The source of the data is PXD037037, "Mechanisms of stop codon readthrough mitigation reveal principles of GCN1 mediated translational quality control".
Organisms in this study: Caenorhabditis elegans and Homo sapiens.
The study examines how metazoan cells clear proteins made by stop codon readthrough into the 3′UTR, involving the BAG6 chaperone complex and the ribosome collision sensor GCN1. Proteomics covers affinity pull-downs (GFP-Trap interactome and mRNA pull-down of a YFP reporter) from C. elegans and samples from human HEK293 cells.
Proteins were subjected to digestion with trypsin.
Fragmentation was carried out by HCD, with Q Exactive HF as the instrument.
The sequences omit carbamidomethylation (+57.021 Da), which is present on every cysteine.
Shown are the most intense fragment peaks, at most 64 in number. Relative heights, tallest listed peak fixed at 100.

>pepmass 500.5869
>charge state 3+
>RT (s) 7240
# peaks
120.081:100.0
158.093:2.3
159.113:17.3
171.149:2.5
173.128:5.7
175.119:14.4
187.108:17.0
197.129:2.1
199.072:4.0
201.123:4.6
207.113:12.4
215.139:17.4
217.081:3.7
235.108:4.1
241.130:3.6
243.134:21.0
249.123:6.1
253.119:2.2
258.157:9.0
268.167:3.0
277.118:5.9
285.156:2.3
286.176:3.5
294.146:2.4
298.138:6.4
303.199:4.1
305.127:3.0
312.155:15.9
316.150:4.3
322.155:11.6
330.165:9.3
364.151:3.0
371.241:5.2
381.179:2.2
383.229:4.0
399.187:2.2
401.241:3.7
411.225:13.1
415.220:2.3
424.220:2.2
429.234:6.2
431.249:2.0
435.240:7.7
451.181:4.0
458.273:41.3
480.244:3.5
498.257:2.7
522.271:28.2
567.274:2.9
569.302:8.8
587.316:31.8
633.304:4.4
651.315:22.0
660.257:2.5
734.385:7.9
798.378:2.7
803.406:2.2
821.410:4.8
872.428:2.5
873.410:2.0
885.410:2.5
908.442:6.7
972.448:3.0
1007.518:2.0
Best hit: LESVVSSFESIM[Oxidation]R - 99%
Modified residues: oxidation on M12
Explained intensity: 90%
Backbone bonds with an ion: 11 of 12
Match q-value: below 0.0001
Source protein: Oligomycin sensitivity conferral protein (atp-3, Q7JNG1)
Location: 136-148
Protein's organism: Caenorhabditis elegans
Neutral mass: 1498.739 Da
Order not shown by the fragments: L1-E2
Fragment annotation:
* 120.081 = imm(F)
* 158.093 = y1-17
* 159.113 = internal-SV-28
* 173.128 = internal-SI-28
* 175.119 = y1
* 187.108 = internal-SV
* 199.072 = internal-ES-18
* 201.123 = internal-SI
* 207.113 = internal-SF-28
* 215.139 = a2
* 217.081 = internal-ES
* 235.108 = internal-SF
* 243.134 = b2
* 249.123 = internal-FE-28
* 258.157 = y2-64
* 268.167 = internal-SVV-18
* 277.118 = internal-FE
* 286.176 = internal-SVV
* 298.138 = internal-ESV-18
* 305.127 = y2-17
* 312.155 = b3-18
* 316.150 = internal-ESV
* 322.155 = y2
* 330.165 = b3
* 364.151 = internal-SFE
* 371.241 = y3-64
* 401.241 = a4
* 411.225 = b4-18
* 415.220 = internal-ESVV
* 429.234 = b4
* 435.240 = y3
* 451.181 = internal-SSFE
* 458.273 = y4-64
* 522.271 = y4
* 587.316 = y5-64
* 633.304 = y5-18
* 651.315 = y5
* 734.385 = y6-64
* 798.378 = y6
* 821.410 = y7-64
* 885.410 = y7
* 908.442 = y8-64
* 972.448 = y8
* 1007.518 = y9-64